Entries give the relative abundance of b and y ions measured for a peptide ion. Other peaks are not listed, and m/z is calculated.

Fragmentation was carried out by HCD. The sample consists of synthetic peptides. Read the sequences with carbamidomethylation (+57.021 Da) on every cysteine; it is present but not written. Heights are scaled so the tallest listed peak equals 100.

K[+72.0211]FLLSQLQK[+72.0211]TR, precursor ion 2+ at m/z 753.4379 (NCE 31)
932.516 | 100 <y7>; 348.192 | 97 <b2>
461.276 | 78 <b3>; 1045.600 | 59 <y8>
175.119 | 56 <y1>; 1158.684 | 36 <y9>
476.283 | 31 <y3>; 604.341 | 29 <y4>
717.425 | 23 <y5>; 276.167 | 18 <y2>
845.484 | 15 <y6>; 1305.753 | 10 <y10>
574.360 | 6 <b4>; 1030.593 | 6 <b8>
661.392 | 5 <b5>; 395.229 | 4 <b6++>
653.380 | 2 <y10++>; 902.535 | 2 <b7>
1230.709 | 1 <b9>

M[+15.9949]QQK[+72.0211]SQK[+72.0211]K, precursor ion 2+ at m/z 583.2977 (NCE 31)
562.320 | 100 <y4>; 762.436 | 91 <y5>
147.113 | 75 <y1>; 890.494 | 60 <y6>
347.229 | 59 <y2>; 276.101 | 48 <b2>
404.160 | 31 <b3>; 475.287 | 25 <y3>
1018.553 | 16 <y7>; 604.276 | 12 <b4>
819.367 | 12 <b6>; 691.308 | 6 <b5>
1019.483 | 6 <b7>; 445.751 | 2 <y6++>
510.245 | 2 <b7++>; 509.780 | 1 <y7++>

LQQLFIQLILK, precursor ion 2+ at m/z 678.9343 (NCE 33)
242.150 | 100 <b2>; 1115.719 | 51 <y9>
874.576 | 46 <y7>; 370.208 | 43 <b3>
987.660 | 35 <y8>; 727.508 | 28 <y6>
147.113 | 26 <y1>; 614.424 | 24 <y5>
260.197 | 22 <y2>; 486.365 | 17 <y4>
373.281 | 14 <y3>; 743.445 | 14 <b6>
483.293 | 8 <b4>; 630.361 | 4 <b5>

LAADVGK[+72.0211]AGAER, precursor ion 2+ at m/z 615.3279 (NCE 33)
760.395 | 100 <y7>; 1045.527 | 43 <y10>
185.128 | 39 <b2>; 859.463 | 34 <y8>
974.490 | 34 <y9>; 503.257 | 29 <y5>
371.193 | 18 <b4>; 432.220 | 17 <y4>
1116.564 | 15 <y11>; 703.373 | 15 <y6>
175.119 | 9 <y1>; 256.166 | 7 <b3>
430.235 | 3 <y8++>; 470.261 | 3 <b5>
375.199 | 2 <y3>; 304.162 | 2 <y2>
380.701 | 1 <y7++>; 352.190 | 1 <y6++>
523.267 | 1 <y10++>; 527.282 | 1 <b6>
487.749 | 1 <y9++>; 798.436 | 1 <b8>
727.398 | 1 <b7>; 558.786 | 1 <y11++>

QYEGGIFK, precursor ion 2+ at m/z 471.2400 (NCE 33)
294.181 | 100 <y2>; 521.308 | 73 <y5>
147.113 | 59 <y1>; 650.351 | 54 <y6>
464.287 | 13 <y4>; 813.414 | 12 <y7>
407.265 | 7 <y3>; 292.129 | 3 <b2>
795.367 | 2 <b7>; 261.158 | 2 <y5++>
535.215 | 1 <b5>; 421.172 | 1 <b3>

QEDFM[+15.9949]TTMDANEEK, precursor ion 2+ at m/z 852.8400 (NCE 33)
1038.441 | 100 <y9>; 937.393 | 74 <y8>
836.345 | 67 <y7>; 590.278 | 61 <y5>
705.305 | 55 <y6>; 519.241 | 45 <y4>
276.155 | 41 <y2>; 147.113 | 35 <y1>
1185.476 | 32 <y10>; 373.135 | 21 <b3>
405.198 | 18 <y3>

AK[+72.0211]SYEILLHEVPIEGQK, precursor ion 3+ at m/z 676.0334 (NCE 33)
671.372 | 100 <y6>; 1036.542 | 80 <y9>
272.160 | 76 <b2>; 877.970 | 71 <y15++>
899.483 | 37 <y8>; 770.441 | 34 <y7>
147.113 | 33 <y1>; 1149.626 | 32 <y10>
332.193 | 29 <y3>; 518.775 | 21 <y9++>
359.193 | 21 <b3>; 834.454 | 17 <y14++>
575.317 | 14 <y10++>; 461.235 | 11 <y4>
1262.710 | 10 <y11>; 752.922 | 7 <y13++>

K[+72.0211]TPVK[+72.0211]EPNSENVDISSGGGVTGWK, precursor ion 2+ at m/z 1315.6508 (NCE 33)
935.457 | 100 <b16++>; 935.458 | 100 <y10>
1803.851 | 85 <y18>; 1163.569 | 62 <y12>
302.171 | 58 <b2>; 498.292 | 55 <b4>
1048.542 | 53 <y11>; 491.261 | 42 <y4>
761.394 | 37 <y8>; 390.214 | 32 <y3>
848.425 | 31 <b14++>; 848.426 | 31 <y9>
1262.638 | 28 <y13>; 698.408 | 22 <b5>
902.429 | 21 <y18++>; 1376.680 | 21 <y14>
399.224 | 19 <b3>; 704.373 | 18 <y7>
333.192 | 16 <y2>; 1932.893 | 14 <y19>
1592.755 | 13 <y16>; 1165.069 | 12 <y22++>
827.451 | 12 <b6>; 1505.723 | 11 <y15>
647.351 | 11 <y6>; 147.113 | 10 <y1>

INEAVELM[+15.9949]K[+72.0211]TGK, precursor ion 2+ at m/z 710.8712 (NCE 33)
147.113 | 100 <y1>; 916.444 | 25 <b8>
428.214 | 19 <b4>; 497.268 | 15 <y8++>
204.134 | 15 <y2>; 656.325 | 15 <b6>
357.177 | 14 <b3>; 228.134 | 11 <b2>

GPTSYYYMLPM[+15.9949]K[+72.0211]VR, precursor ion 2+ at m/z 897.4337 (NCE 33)
718.392 | 100 <y5>; 1288.643 | 81 <y9>
1125.579 | 75 <y8>; 962.516 | 69 <y7>
831.476 | 58 <y6>; 175.119 | 48 <y1>
155.081 | 42 <b2>; 256.129 | 39 <b3>
1538.738 | 23 <y11>; 1451.706 | 17 <y10>
506.225 | 15 <b5>; 343.161 | 14 <b4>
274.187 | 5 <y2>

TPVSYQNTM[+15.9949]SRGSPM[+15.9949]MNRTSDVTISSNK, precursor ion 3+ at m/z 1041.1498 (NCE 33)
199.108 | 100 <b2>; 147.113 | 65 <y1>
298.176 | 37 <b3>; 261.156 | 35 <y2>
1051.527 | 29 <y10>; 950.479 | 25 <y9>
385.208 | 25 <b4>

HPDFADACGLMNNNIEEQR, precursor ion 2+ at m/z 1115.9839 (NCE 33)
235.119 | 100 <b2>; 175.119 | 40 <y1>
1548.689 | 36 <y13>; 1147.516 | 26 <y9>
1317.622 | 25 <y11>; 432.220 | 21 <y3>
303.178 | 19 <y2>; 1881.822 | 18 <y16>
1663.716 | 17 <y14>; 1016.476 | 17 <y8>
1047.454 | 15 <y18++>; 1477.652 | 14 <y12>
561.263 | 13 <y4>; 788.390 | 12 <y6>
665.271 | 12 <b12++>; 902.433 | 12 <y7>
1996.849 | 11 <y17>; 1734.753 | 10 <y15>
350.146 | 9 <b3>